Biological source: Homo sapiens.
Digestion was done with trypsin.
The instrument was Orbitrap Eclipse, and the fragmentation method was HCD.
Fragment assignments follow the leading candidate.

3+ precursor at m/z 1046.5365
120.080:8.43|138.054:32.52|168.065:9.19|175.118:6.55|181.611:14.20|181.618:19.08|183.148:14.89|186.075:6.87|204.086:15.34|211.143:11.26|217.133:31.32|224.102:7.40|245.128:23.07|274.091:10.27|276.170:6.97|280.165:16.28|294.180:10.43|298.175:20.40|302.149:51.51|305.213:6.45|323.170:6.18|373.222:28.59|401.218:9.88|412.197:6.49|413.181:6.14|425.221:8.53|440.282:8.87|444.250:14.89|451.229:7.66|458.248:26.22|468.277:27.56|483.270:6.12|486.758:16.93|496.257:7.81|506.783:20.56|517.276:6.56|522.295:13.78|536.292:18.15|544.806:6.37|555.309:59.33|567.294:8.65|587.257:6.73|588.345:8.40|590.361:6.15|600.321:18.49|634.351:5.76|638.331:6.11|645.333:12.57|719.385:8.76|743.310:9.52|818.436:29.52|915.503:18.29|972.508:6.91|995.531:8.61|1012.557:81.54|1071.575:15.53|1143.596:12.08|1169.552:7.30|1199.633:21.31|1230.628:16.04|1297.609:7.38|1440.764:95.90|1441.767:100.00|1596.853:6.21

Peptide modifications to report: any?
Yes. The peptide carries the following: a TMTpro tag on the N-terminus and phosphorylation on S5.

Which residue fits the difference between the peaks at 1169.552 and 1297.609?
Measured gap 128.057 versus residue mass 128.059: a match to glutamine (Q).

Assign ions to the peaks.
175.118 → y1
588.345 → y6
719.385 → y7
915.503 → y9
1012.557 → y10
506.783 → y10²⁺
1143.596 → y11
1230.628 → y12
1440.764 → y14
1596.853 → y16
468.277 → b1
555.309 → b2
1169.552 → b8
1297.609 → b9
401.218 → y8-NH3²⁺
995.531 → y10-NH3
634.351 → b3-H2O
818.436 → b5-H3PO4
972.508 → b7-H3PO4
1071.575 → b8-H3PO4
1199.633 → b9-H3PO4
440.282 → a1
183.148 → PL-CO internal
211.143 → PL internal
217.133 → PF-CO internal
245.128 → PF internal
280.165 → PLS-H2O internal
294.180 → PPV internal
298.175 → PLS internal
302.149 → PFG internal
413.181 → SMPP internal
425.221 → MPPV internal
496.257 → PPVMA internal
567.294 → PPVMAA internal
120.080 → imm. F
305.213 → cleaved tag
1441.767 → y14+i

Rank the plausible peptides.
[TMTpro]-YSPPS[Phospho]PGVQPFGVPLSMPPVMAAALSR
Confidence in the match: almost certain
Alternative assignments: none